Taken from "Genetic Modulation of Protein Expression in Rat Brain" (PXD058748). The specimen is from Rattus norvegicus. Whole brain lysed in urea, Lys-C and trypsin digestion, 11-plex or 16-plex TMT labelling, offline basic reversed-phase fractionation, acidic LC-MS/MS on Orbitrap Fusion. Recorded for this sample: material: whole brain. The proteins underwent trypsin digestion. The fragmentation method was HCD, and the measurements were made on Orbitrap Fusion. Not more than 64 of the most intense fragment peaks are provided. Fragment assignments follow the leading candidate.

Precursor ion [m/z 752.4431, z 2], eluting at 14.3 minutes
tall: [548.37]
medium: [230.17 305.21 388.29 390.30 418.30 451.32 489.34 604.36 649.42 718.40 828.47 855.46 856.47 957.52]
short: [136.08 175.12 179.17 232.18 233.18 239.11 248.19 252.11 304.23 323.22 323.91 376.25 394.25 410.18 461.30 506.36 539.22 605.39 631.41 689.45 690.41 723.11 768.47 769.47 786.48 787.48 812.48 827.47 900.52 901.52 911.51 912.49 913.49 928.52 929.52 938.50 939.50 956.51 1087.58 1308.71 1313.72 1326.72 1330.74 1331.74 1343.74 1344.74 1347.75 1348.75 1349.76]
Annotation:
451.32,y1
548.37,y2
649.42,y3
786.48,y4
900.52,y5
418.30,b1
489.34,b2
604.36,b3
718.40,b4
855.46,b5
956.51,b6
631.41,y3-H2O
768.47,y4-H2O
938.50,b6-H2O
390.30,a1
690.41,a4
827.47,a5
928.52,a6
239.11,internal HT
252.11,internal NH
305.21,whole tag
901.52,y5 13C
Interpretation: (+304.21)-IADNHTPK(+304.21) [99%]
Modified residues: a TMTpro tag on the N-terminus and a TMTpro tag on K8; Formula: C54[13C]14H112N14[15N]4O19; Precursor error: +0.9 ppm; Explained intensity: 62%; Backbone bonds with an ion: 7 of 7; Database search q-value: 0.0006; Neutral mass: 1502.872 Da; Residues whose order the peaks leave open: none